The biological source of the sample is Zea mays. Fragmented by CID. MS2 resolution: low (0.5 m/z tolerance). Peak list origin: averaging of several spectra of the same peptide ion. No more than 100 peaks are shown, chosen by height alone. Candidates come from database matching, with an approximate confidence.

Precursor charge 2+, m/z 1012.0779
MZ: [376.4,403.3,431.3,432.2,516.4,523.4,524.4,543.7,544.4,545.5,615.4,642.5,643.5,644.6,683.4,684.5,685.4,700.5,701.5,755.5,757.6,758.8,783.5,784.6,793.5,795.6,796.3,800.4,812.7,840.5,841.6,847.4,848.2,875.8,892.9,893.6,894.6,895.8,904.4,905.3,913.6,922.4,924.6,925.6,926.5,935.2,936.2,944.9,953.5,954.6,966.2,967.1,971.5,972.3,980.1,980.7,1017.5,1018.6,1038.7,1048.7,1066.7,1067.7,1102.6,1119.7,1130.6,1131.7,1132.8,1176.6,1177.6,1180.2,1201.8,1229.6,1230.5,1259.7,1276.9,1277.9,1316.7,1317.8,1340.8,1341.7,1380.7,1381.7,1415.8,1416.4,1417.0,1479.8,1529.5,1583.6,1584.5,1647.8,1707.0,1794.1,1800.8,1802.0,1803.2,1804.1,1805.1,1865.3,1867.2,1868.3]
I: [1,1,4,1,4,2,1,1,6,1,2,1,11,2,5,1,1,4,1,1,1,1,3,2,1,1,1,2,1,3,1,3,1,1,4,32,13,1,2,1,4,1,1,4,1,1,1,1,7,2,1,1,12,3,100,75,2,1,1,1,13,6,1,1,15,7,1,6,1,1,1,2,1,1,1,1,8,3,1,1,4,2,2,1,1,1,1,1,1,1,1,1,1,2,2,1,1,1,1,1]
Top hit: (+229.16)-SNLVGM(+15.99)GIIPLC(+57.02)FK(+229.16) (confidence 0.99)
Share of listed intensity explained: 27%
Ion assignments: [(431.3, "b2"), (432.2, "b2 isotope"), (516.4, "a3"), (544.4, "b3"), (545.5, "b3 isotope"), (643.5, "b4"), (644.6, "b4 isotope"), (700.5, "b5"), (701.5, "b5 isotope"), (847.4, "b6"), (893.6, "y5"), (894.6, "y5 isotope"), (904.4, "b7"), (905.3, "b7 isotope"), (1017.5, "b8"), (1018.6, "b8 isotope"), (1130.6, "b9"), (1131.7, "b9 isotope"), (1380.7, "y10"), (1381.7, "y10 isotope")]